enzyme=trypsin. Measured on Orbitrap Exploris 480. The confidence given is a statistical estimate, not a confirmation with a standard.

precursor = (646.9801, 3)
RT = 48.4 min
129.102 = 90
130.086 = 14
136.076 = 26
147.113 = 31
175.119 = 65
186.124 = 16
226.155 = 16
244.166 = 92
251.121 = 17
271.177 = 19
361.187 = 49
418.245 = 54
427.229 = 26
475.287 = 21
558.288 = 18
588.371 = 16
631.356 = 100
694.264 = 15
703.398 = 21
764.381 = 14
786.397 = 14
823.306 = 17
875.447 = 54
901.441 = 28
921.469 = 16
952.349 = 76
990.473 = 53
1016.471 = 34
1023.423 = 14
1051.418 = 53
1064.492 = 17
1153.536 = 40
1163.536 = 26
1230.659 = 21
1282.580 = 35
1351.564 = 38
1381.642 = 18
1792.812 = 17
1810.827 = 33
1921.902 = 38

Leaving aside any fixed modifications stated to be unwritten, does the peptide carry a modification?
No.

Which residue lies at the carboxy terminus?
Lysine, K.

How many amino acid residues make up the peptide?
17 residues.

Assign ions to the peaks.
147.11,y1 +K
475.29,y4 +TNL
588.37,y5 +L
703.40,y6 +D
875.45,y8 +GD
990.47,y9 +D
1153.54,y10 +Y
1282.58,y11 +E
1381.64,y12 +V
1810.83,y16
558.29,b5
786.40,b7 +VE
1064.49,b9 +YD
1351.56,b12 +GDD
1792.81,b16
129.10,y1-H2O
130.09,y1-NH3
136.08,imm Y

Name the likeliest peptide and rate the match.
- KEDGKVEYDGDDLTNLK | 99%

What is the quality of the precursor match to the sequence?
The theoretical m/z is 646.9812, which gives an error of -1.7 ppm.

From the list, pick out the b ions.
b5, b7, b9, b12 and b16.

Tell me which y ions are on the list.
y1, y4, y5, y6, y8, y9, y10, y11, y12 and y16.

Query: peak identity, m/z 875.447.
It is y8 at m/z 875.447: the last 8 residues (GDDLTNLK), charge 1+.